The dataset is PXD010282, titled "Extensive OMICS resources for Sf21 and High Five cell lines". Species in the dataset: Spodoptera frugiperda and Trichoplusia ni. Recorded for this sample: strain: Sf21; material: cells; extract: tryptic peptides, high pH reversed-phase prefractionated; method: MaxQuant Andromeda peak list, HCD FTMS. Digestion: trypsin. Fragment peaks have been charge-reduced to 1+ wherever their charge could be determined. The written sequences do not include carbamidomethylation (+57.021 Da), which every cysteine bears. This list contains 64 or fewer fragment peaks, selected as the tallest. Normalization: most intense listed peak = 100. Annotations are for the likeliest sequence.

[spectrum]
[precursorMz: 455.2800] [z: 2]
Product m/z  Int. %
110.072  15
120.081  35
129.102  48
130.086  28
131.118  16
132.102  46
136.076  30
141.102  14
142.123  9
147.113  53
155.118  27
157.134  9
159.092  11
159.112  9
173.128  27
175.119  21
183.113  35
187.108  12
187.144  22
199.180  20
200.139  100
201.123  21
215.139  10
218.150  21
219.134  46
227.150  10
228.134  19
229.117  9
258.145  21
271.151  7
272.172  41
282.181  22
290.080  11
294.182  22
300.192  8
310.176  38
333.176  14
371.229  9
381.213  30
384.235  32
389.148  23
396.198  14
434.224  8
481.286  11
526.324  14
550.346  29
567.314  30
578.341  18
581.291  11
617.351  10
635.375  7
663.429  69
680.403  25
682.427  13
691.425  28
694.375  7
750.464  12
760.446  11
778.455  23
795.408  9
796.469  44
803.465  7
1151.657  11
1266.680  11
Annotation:
ion	m/z
y1 +L	132.102
y2 +S	219.134
y5 +PPL	526.324
y6 +R	682.427
y7 +N	796.469
b2 +IN	228.134
b3 +R	384.235
b4 +P	481.286
b5 +P	578.341
b6 +L	691.425
b7 +S	778.455
y2-H2O	201.123
b7-H2O	760.446
a2	200.139
a5	550.346
a6	663.429
a7	750.464
Leading candidate: INRPPLSL, 99%
PTMs: none; Formula: C41H72N12O11; Monoisotopic mass: 908.5444 Da; Error: +1.2 ppm; Share of listed intensity explained: 38%; Cleavages seen: 7 of 7; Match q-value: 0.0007; Observed mass: 908.545 Da; Peptide ends: one end was not made by the enzyme; Order not fixed by the main ion series: none